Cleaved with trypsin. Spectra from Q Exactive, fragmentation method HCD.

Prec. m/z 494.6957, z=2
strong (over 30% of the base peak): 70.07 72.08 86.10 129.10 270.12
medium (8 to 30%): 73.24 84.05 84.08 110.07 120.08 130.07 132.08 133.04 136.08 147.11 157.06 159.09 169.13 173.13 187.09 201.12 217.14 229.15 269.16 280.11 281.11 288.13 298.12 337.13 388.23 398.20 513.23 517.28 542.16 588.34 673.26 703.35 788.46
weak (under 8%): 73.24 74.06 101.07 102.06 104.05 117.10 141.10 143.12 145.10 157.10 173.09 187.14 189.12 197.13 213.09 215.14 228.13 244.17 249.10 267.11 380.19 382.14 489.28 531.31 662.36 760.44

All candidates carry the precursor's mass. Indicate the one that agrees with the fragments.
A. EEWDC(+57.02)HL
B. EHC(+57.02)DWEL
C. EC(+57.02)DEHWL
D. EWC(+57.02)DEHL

D, sequence EWC(+57.02)DEHL. Matched b and y ion counts: 1 for A, 2 for B, 0 for C and 5 for D.

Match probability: 0.95
Marked peaks:
* 84.05 = Imm-E-H2O
* 86.10 = Imm-L/I
* 102.06 = a1
* 110.07 = Imm-H
* 133.04 = Imm-C(cam)
* 159.09 = Imm-W
* 269.16 = y2
* 288.13 = a2
* 298.12 = b2-H2O
* 337.13 = y5++
* 380.19 = y3-H2O
* 382.14 = internal DEH
* 398.20 = y3
* 513.23 = y4
* 673.26 = y5